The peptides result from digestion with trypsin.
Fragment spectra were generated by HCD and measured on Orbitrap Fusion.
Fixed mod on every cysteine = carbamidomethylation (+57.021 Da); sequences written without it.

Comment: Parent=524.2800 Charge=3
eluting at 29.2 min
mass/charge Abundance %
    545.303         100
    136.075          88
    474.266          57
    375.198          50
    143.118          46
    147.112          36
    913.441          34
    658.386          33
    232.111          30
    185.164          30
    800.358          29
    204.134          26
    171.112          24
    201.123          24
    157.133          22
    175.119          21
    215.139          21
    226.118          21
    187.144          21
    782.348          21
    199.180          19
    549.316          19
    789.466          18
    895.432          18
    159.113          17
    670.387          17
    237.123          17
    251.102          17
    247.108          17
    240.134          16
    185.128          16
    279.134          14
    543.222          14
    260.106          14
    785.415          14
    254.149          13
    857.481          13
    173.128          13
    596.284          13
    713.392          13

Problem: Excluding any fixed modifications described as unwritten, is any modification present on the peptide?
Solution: None to report.

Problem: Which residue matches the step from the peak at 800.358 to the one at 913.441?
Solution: Subtraction gives 113.083, which matches the residue mass of leucine or isoleucine (L/I) (113.084).

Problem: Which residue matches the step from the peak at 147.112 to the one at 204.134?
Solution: The spacing comes out at 57.022. That corresponds to glycine (G), residue mass 57.021.

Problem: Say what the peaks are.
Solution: 545.303 is y6, 474.266 is y5, 375.198 is y4, 143.118 is internal AV-CO, 147.112 is y1, 913.441 is b8, 658.386 is y7, 232.111 is internal QM-CO, 800.358 is b7, 204.134 is y2, 171.112 is internal AV, 157.133 is internal IA-CO, 226.118 is internal PQ, 782.348 is b7-H2O, 895.432 is b8-H2O, 240.134 is b2-H2O, 185.128 is internal IA, 543.222 is internal PQMGE, 260.106 is internal QM, 596.284 is b5-H2O

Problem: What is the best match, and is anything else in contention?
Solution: EKPQMGEIIAVGNGK (prob. 0.99)

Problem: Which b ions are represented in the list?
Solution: b7 and b8.

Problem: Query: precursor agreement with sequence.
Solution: Calculated m/z: 524.2801; error: -0.2 ppm.

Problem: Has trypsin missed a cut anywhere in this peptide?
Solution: Zero.

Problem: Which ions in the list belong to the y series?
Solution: y1, y2, y4, y5, y6 and y7.